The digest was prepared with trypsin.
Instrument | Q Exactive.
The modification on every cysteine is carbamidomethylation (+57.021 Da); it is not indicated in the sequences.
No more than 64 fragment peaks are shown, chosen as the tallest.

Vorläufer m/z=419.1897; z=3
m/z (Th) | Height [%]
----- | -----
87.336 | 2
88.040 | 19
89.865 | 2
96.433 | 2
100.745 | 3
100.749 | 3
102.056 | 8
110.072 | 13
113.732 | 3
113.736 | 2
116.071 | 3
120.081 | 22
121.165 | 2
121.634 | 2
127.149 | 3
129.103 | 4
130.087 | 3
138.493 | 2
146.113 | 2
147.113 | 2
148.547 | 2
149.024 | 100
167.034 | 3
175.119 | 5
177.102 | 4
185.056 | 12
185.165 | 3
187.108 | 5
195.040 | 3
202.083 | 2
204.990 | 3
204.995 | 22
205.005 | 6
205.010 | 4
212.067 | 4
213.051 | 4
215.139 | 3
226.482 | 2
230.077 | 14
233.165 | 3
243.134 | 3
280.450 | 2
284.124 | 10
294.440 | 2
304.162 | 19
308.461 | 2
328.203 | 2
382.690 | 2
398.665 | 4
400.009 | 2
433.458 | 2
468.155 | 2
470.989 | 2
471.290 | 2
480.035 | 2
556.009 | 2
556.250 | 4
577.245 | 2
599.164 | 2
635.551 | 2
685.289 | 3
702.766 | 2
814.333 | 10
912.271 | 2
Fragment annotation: 175.119 y1 | 304.162 y2 | 556.250 y4 | 685.289 y5 | 814.333 y6 | 230.077 b2 | 398.665 y6-H2O^2+ | 212.067 b2-H2O | 213.051 b2-NH3 | 88.040 a1 | 202.083 a2 | 102.056 immonium E | 110.072 immonium H
Peptide: DNVLEEHDER (confidence 0.99)
Elemental formula: C50H78N16O22
Precursor error: -0.3 ppm
Share of listed intensity explained: 27%
Bonds covered: 6 of 9
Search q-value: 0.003
Neutral mass: 1254.547 Da
Order taken from the database: D1-N2, V3-L4, H7-D8